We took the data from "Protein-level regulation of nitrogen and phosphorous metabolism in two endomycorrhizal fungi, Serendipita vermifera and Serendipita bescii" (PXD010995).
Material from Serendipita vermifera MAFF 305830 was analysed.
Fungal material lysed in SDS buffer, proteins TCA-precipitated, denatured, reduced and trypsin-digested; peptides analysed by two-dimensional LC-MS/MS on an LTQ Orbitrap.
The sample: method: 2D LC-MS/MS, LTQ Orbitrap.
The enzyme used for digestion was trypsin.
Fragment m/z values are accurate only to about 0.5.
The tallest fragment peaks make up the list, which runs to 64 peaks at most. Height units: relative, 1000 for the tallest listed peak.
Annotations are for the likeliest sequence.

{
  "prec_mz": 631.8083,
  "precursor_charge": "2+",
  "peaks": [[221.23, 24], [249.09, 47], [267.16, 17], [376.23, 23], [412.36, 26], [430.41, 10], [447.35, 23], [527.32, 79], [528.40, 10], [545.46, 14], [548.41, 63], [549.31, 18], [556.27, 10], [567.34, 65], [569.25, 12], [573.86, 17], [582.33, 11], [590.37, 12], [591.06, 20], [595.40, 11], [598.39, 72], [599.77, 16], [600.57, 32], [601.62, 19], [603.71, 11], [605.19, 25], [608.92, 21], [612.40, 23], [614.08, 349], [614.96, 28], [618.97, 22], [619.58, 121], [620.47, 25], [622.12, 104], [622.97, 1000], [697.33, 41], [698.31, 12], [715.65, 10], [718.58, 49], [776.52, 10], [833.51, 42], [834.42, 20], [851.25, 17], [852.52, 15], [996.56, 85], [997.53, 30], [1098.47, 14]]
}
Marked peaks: y_3 376.23, y_4 447.35, y_5 548.41, y_6 619.58, y_7 718.58, y_8 833.51, y_9 996.56, y_10++ 567.34, b_2-H2O 249.09, b_3-H2O 412.36, b_4-H2O 527.32, b_6-H2O 697.33, parent-H2O++ 622.97, b_4-H2O 13C 528.40, y_5 13C 549.31, y_6 13C 620.47, b_6-H2O 13C 698.31, y_8 13C 834.42, y_9 13C 997.53
Peptide candidates:
#1 EHYDVATATQK (confidence 99%)
PTMs: none; Monoisotopic mass: 1261.5939 Da; Intensity explained: 65%; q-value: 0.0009; Organism: Serendipita vermifera